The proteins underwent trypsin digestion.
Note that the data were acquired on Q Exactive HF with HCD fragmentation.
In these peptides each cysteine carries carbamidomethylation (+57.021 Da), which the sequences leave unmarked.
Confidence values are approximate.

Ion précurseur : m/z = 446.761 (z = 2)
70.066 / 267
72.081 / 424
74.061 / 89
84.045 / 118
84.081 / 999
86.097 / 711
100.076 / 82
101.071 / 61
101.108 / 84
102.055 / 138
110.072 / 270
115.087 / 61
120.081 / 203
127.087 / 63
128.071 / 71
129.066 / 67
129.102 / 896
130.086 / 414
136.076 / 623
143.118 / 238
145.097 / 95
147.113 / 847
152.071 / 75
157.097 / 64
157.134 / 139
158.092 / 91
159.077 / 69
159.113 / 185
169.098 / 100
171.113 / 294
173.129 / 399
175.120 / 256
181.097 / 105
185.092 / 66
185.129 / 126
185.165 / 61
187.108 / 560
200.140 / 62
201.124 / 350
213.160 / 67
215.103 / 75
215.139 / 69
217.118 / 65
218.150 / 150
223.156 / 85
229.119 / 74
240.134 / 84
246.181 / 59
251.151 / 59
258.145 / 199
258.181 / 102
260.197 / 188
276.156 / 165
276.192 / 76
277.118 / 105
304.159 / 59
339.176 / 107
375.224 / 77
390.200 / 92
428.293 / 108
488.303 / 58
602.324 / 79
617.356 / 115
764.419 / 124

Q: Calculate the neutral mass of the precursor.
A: It is 891.507 Da, since (m/z − 1.00728) × 2 gives that value.

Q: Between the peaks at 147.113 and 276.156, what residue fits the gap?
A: The residue matching the gap of 129.043 is glutamate (E), residue mass 129.043.

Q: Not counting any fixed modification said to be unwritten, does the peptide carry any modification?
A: No, nothing to report.

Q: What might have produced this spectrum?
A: KFEIVEK
Estimated confidence: 98%

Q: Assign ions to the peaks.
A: imm. V = 72.081, imm. E-H2O = 84.045, imm. K-NH3 = 84.081, imm. L/I = 86.097, a1 = 101.108, imm. E = 102.055, imm. F = 120.081, y1-H2O = 129.102, y1-NH3 = 130.086, y1 = 147.113, y2-H2O = 258.145, y2 = 276.156, y3 = 375.224, internal-FEI = 390.200, y4 = 488.303, y6 = 764.419

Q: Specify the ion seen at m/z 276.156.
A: You are looking at y2 at m/z 276.156, which corresponds to the last 2 residues (EK), charge 1+.

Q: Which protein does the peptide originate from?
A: Probable mitochondrial import inner membrane translocase subunit tin-44 (tin-44, O02161, Caenorhabditis elegans), residues 82 to 88.